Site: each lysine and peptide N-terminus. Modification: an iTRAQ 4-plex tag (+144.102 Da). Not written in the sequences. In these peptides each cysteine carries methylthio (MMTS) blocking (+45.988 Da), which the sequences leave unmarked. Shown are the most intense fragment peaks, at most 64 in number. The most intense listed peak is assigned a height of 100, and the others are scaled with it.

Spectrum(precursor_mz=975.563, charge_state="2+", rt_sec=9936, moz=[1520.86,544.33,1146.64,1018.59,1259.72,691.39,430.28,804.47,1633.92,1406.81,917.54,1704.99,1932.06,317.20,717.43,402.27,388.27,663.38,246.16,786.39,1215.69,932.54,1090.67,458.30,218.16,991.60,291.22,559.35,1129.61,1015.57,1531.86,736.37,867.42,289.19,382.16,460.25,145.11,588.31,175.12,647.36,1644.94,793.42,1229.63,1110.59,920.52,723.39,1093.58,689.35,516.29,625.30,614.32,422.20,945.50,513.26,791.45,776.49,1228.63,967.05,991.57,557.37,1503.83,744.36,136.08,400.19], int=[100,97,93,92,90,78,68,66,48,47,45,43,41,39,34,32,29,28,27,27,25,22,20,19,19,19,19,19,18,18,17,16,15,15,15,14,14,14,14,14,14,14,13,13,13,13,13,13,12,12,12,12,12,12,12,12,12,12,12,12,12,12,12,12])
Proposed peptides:
1. TALNFLQTLSGTATLVR | 99%
Modifications: only the fixed ones; Molecular formula: C84[13C]3H148N23[15N]O26; Bond coverage: 11 of 16; Protein match: Probable nicotinate-nucleotide pyrophosphorylase [carboxylating] (nadC, A0A2W1K0B0); Organism: Acidithiobacillus ferrooxidans
Identified fragments:
mz,ion
145.11,cleaved tag
175.12,y1
218.16,a1
246.16,b1
317.20,b2
430.28,b3
544.33,b4
559.35,y5
691.39,b5
717.43,y7
804.47,b6
917.54,y9
932.54,b7
967.05,p-NH3 2+
1015.57,b8-H2O
1018.59,y10
1129.61,y11-NH3
1146.64,y11
1215.69,b10-H2O
1259.72,y12
1406.81,y13
1503.83,y14-NH3
1520.86,y14
1633.92,y15
1704.99,y16

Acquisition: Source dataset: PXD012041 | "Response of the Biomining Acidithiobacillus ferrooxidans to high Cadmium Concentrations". Taxonomy: Acidithiobacillus ferrooxidans ATCC 53993. The sample: strain: ATCC 53993; material: cells; itraq mix: control (114), adapted to 100 mM CdSO4 (115), 60 min shock in 75 mM CdSO4 (116). The digestion used trypsin. Measured on TripleTOF 5600.